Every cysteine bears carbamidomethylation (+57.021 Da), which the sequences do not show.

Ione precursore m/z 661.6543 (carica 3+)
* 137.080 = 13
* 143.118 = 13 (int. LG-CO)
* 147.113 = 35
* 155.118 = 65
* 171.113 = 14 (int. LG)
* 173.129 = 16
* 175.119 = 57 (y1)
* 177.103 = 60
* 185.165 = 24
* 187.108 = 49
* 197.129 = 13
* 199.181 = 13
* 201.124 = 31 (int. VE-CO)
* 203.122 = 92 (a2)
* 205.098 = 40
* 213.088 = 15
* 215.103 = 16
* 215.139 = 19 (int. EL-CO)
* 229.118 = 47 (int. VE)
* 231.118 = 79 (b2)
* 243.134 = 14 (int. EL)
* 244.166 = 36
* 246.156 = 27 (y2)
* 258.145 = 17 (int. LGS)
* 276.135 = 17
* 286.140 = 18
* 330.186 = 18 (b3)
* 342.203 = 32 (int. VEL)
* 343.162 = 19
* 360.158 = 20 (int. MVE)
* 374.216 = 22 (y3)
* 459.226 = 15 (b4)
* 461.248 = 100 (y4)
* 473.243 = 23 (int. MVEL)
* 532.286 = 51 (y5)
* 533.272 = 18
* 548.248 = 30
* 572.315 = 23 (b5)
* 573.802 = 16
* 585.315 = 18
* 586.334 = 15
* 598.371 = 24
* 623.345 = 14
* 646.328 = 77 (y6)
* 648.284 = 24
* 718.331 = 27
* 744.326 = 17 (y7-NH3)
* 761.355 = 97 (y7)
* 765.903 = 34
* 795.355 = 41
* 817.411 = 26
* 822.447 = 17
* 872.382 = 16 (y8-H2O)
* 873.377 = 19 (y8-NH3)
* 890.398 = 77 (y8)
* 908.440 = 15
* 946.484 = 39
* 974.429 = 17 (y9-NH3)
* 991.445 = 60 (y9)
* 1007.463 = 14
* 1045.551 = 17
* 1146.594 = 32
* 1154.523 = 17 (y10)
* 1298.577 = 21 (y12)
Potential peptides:
  VMVELLGSYTEDNASQAR (very high, 99%)
Chemical formula: C83H135N23O31S
Calculated mass: 1981.9415 Da
Mass error: -0.2 ppm
Bond coverage: 15 of 17
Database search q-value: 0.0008
From protein: Eukaryotic translation initiation factor 3 subunit M (EIF3M, Q7L2H7)
Position in protein: 184-201
Neutral mass: 1981.941 Da
Order taken from the database: V1-M2, G7-S8

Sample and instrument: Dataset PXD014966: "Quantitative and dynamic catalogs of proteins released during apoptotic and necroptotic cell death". The biological source of the sample is Homo sapiens. Conditions of this sample: time: 7 h; method: label-free. Enzyme: trypsin. For these spectra the fragmentation method was HCD.